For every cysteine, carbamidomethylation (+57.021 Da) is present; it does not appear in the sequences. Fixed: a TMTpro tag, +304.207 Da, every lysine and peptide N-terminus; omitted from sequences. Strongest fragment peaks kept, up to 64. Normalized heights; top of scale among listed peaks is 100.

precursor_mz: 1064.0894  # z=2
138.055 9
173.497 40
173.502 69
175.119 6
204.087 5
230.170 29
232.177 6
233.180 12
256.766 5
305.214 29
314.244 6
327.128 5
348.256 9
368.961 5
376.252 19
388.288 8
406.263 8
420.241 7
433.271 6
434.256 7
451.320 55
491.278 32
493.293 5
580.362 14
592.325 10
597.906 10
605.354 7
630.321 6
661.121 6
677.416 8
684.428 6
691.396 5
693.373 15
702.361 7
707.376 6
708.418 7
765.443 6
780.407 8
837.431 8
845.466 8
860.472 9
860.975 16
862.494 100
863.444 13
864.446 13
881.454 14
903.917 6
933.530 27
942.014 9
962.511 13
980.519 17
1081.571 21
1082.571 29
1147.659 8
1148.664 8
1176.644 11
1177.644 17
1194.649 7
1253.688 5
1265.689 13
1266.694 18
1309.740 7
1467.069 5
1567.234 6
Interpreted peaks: tag ion (305.214) | a1 (348.256) | b1 (376.252) | y1 (451.320) | b2 (491.278) | y2 (580.362) | b3 (592.325) | y3-NH3 (691.396) | b4 (693.373) | y3 (708.418) | y4 (765.443) | b5 (780.407) | y5-NH3 (845.466) | y5 (862.494) | b6-H2O (863.444) | b6-H2O iso1 (864.446) | b6 (881.454) | y6 (933.530) | b7-H2O (962.511) | b7 (980.519) | b8 (1081.571) | y8 (1147.659) | y8 iso1 (1148.664) | b9-H2O (1176.644) | b9 (1194.649) | b10 (1265.689) | b10 iso1 (1266.694)
Proposed peptides:
  ADTTSTVTLAPGQEK, secure, 99%
Mods: only the fixed ones
Formula: C79[13C]14H157N19[15N]4O32
Theoretical neutral mass: 2126.1716 Da
Error: -3.5 ppm
Intensity explained: 55%
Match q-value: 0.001
Observed mass: 2126.164 Da
Order taken from the database: none

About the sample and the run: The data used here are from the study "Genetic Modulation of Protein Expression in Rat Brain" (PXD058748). The material is from Rattus norvegicus. Sample details: material: whole brain. Enzymatic digestion was performed using trypsin. The mass spectrometer used was Orbitrap Fusion, with HCD as the fragmentation method.